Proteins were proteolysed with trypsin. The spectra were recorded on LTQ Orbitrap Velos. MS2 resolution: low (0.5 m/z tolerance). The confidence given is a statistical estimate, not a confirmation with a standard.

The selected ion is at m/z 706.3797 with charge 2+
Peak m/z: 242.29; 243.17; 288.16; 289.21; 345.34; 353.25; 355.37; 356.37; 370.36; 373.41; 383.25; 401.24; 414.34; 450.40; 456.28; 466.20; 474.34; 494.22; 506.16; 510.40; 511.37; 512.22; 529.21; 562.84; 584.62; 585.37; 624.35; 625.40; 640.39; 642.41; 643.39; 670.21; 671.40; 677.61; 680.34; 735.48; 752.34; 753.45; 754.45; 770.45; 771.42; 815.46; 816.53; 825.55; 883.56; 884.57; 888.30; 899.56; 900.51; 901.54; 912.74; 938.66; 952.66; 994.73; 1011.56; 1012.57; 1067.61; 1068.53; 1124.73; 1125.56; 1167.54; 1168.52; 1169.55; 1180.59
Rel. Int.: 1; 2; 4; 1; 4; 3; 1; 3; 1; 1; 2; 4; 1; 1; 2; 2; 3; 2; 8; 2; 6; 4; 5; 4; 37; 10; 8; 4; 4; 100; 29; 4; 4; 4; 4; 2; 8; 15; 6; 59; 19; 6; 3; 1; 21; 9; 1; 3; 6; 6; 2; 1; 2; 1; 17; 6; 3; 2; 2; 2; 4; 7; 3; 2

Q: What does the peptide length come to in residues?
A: The peptide is 13 residues long.

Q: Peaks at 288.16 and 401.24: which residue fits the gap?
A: Subtraction gives 113.08, which matches the residue mass of leucine or isoleucine (L/I) (113.08).

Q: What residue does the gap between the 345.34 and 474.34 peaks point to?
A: The difference is 129.00, which corresponds to glutamate (E), residue mass 129.04.

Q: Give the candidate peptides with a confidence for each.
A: SAEIQLQPAELGR (0.99)

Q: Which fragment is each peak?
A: b3 288.16, y3 345.34, b4-H2O 383.25, b4 401.24, y4 474.34, b5-H2O 511.37, b5 529.21, y10++ 562.84, y6 642.41, y6 isotope 643.39, b7-NH3 or y7-NH3 753.45, y7 770.45, y7 isotope 771.42, y8 883.56, y8 isotope 884.57, y9 1011.56, y9 isotope 1012.57, b10 1067.61, b10 isotope 1068.53, b11 1180.59

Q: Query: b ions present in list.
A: b3, b4, b5, b10 and b11.

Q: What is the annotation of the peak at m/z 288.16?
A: m/z 288.16 is b3: the first 3 residues (SAE), charge 1+.

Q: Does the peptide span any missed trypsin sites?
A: None present.